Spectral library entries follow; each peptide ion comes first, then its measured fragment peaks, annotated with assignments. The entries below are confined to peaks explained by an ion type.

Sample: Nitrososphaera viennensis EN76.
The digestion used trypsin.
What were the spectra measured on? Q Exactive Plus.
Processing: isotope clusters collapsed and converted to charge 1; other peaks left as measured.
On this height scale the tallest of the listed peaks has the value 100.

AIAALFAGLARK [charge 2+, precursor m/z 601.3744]
<pre>
	84.081/10 (imm K-NH3)
	86.097/99 (imm L/I)
	129.102/29 (y1-H2O)
	147.113/28 (y1)
	157.133/100 (a2)
	185.128/61 (b2)
	256.165/87 (b3)
	299.206/5 (a4)
	327.203/60 (b4)
	438.272/5 (y8++)
	544.355/36 (y5)
	615.397/48 (y6)
	762.461/98 (y7)
	875.545/53 (y8)
	946.586/18 (y9)
	1017.611/35 (y10)
</pre>
Probability correct: 99%

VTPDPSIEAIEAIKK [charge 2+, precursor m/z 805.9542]
<pre>
	129.102/14 (y1-H2O)
	130.087/2 (y1-NH3)
	147.113/6 (y1)
	173.128/19 (a2)
	185.092/16 (int(PS))
	201.123/16 (b2)
	213.087/38 (int(PD))
	275.207/6 (y2)
	280.165/2 (b3-H2O)
	397.174/2 (int(PDPS))
	427.217/1 (int(PSIE))
	459.328/2 (y4)
	492.243/3 (b5-H2O)
	510.258/1 (b5)
	588.373/2 (y5)
	657.366/1 (y12++)
	701.457/5 (y6)
	756.417/3 (y14++)
	772.495/5 (y7)
	901.535/17 (y8)
	1014.625/2 (y9)
	1101.658/5 (y10)
	1198.706/100 (y11)
	1313.744/2 (y12)
	1410.782/25 (y13)
</pre>
Probability correct: 99%

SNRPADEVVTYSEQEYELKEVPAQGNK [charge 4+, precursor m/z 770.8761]
<pre>
	217.082/2 (int(SE))
	237.123/15 (int(TY-CO))
	258.109/1 (int(EQ))
	261.156/3 (y2)
	265.118/6 (int(TY))
	284.123/1 (int(PAD))
	293.112/1 (int(EY))
	297.155/2 (int(PAQ))
	318.178/10 (y3)
	334.141/1 (int(TYS-H2O))
	345.141/2 (int(SEQ))
	352.150/1 (int(TYS))
	358.182/5 (b3)
	429.209/2 (y4-NH3)
	446.236/4 (y4)
	474.181/2 (int(SEQE))
	517.272/2 (y5)
	597.300/5 (y6-NH3)
	614.325/68 (y6)
	641.300/21 (b6)
	713.394/8 (y7)
	752.888/1 (y13++)
	816.917/3 (y14++)
	817.411/3 (y14++ isotope)
	841.419/13 (a8)
	842.432/19 (y8)
	869.411/100 (b8)
	872.432/2 (y15-H2O++)
	881.446/5 (y15++)
	940.486/9 (a9)
	968.478/29 (b9)
	970.523/11 (y9)
	1051.514/10 (b10-H2O)
	1069.524/16 (b10)
	1083.615/7 (y10)
	1098.041/1 (y19-NH3++)
	1212.662/5 (y11)
	1375.725/2 (y12)
	1615.806/4 (y14-NH3)
	1848.898/39 (y16)
	2011.963/22 (y17)
	2094.999/4 (y18-H2O)
	2113.008/35 (y18)
	2212.064/6 (y19)
</pre>
Probability correct: 99%

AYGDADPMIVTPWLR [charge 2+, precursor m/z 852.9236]
<pre>
	136.076/19 (imm Y)
	173.056/3 (int(GD))
	175.119/5 (y1)
	187.071/2 (int(DA))
	201.105/3 (int(PM-CO))
	207.113/28 (a2)
	221.093/1 (int(YG))
	229.100/6 (int(PM))
	235.107/13 (b2)
	244.092/6 (int(GDA))
	288.203/1 (y2)
	292.128/5 (b3)
	336.119/6 (int(YGD))
	342.184/5 (int(PMI))
	344.128/2 (int(DPM))
	359.119/12 (int(GDAD))
	407.157/8 (b4)
	441.253/2 (int(PMIV))
	450.196/2 (a5)
	478.191/3 (b5)
	554.309/3 (y4-NH3)
	571.335/18 (y4)
	575.208/2 (b6-H2O)
	593.220/7 (b6)
	672.383/21 (y5)
	771.452/27 (y6)
	821.306/3 (b8)
	884.533/13 (y7)
	934.396/1 (b9)
	1015.578/7 (y8)
	1112.629/100 (y9)
	1227.657/16 (y10)
	1298.698/6 (y11)
	1413.717/2 (y12)
	1470.744/9 (y13)
</pre>
Probability correct: 99%